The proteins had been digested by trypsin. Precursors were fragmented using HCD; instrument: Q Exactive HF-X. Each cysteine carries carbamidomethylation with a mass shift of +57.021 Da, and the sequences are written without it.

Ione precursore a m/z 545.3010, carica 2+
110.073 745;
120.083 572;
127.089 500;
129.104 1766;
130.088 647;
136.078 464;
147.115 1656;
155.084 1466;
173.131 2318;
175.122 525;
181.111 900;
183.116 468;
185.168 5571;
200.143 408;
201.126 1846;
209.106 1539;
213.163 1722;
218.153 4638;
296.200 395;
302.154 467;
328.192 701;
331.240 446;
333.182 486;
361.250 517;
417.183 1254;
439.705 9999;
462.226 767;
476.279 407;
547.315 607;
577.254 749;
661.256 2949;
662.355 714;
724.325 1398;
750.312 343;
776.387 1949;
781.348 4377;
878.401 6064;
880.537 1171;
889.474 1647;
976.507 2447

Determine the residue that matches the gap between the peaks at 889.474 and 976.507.
The observed gap, 87.033, agrees with the residue mass of serine (S), 87.032.

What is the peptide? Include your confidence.
ISLNDADTLK
Match confidence: 99%
Other possibilities: nothing close

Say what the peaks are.
129.104 y1-H2O
130.088 y1-NH3
147.115 y1
173.131 a2
183.116 b2-H2O
201.126 b2
296.200 b3-H2O
361.250 y3
476.279 y4
547.315 y5
776.387 y7
889.474 y8
976.507 y9
Probably co-isolated: VLPGFDEDAK, charge 2, m/z 545.78; its peaks: b2 213.163, y2 218.153, y3 333.182, y4 462.226, y5 577.254, y6 724.325, y7 781.348, y8 878.401